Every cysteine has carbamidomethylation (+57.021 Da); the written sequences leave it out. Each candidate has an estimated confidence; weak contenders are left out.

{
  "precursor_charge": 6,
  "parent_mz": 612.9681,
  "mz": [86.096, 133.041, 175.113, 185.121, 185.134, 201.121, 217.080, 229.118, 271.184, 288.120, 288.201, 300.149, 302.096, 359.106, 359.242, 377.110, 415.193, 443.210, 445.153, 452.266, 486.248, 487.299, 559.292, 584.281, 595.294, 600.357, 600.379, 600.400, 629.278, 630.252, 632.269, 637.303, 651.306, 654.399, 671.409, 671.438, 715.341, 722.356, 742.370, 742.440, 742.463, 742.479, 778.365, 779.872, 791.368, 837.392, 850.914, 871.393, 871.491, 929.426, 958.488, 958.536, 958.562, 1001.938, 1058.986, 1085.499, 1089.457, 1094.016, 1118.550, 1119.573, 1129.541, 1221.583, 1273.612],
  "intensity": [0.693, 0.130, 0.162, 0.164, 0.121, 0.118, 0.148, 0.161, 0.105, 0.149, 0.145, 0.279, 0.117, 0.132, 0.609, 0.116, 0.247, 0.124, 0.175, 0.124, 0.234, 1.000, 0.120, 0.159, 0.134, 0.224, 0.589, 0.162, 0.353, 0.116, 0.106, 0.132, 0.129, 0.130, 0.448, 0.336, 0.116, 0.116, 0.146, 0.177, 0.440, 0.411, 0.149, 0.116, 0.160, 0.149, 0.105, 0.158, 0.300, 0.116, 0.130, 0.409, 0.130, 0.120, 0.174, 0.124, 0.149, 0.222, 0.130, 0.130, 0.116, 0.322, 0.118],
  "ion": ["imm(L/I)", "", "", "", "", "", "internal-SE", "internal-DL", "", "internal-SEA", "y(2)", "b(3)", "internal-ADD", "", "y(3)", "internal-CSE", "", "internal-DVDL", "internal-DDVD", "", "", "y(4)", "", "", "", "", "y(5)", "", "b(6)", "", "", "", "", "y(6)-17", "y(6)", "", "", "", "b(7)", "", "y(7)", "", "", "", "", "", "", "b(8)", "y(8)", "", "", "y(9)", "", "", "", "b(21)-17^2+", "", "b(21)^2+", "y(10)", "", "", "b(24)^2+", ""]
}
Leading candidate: LADDVDLEQVANETHGHVGADLAALCSEAALQAIR (90%)
Mods: only the fixed ones | Mass error: -5.4 ppm | Share of listed intensity explained: 56% | Backbone bonds with an ion: 15 of 34 | Taxon: Homo sapiens | Precursor neutral mass: 3671.765 Da | Order not shown by the fragments: L1-D3, D4-D6, Q9-D21, L22-A24, I34-R35

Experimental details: The sample was obtained from Homo sapiens. Digestion: trypsin. Data were collected on TripleTOF 5600.